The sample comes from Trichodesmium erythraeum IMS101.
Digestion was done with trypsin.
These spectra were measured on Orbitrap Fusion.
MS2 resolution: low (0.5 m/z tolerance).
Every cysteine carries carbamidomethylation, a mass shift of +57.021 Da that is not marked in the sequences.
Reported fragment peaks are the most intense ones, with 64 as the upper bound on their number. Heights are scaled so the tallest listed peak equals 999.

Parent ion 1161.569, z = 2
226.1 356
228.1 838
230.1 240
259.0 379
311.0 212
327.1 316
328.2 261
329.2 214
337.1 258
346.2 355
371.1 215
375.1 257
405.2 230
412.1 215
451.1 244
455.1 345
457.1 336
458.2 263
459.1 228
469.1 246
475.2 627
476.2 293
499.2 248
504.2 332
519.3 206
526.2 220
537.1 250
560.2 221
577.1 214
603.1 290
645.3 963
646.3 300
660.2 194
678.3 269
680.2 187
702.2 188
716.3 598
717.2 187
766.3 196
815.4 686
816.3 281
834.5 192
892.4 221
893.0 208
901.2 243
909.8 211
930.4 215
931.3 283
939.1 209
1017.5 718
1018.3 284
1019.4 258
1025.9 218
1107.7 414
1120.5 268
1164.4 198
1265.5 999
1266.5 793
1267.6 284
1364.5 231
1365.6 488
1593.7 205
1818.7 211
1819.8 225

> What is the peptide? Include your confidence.
VQM(+15.99)EPQTQVTFSDVAGIEQAK
Assignment confidence: 0.99

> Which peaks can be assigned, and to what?
mz,ion
346.2,y3
475.2,y4
645.3,y6
716.3,y7
815.4,y8
930.4,y9
1017.5,y10
1164.4,y11
1265.5,y12
1593.7,y15
909.8,y17^2+
228.1,b2
375.1,b3
504.2,b4
646.3,y6 isotope
717.2,y7 isotope
816.3,y8 isotope
1018.3,y10 isotope
1266.5,y12 isotope

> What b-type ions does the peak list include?
b2, b3 and b4.

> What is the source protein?
ATP-dependent zinc metalloprotease FtsH (ftsH, Q10Y67), residues 147 to 167.

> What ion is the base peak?
It is y12 at m/z 1265.5: the last 12 residues (TFSDVAGIEQAK), charge 1+.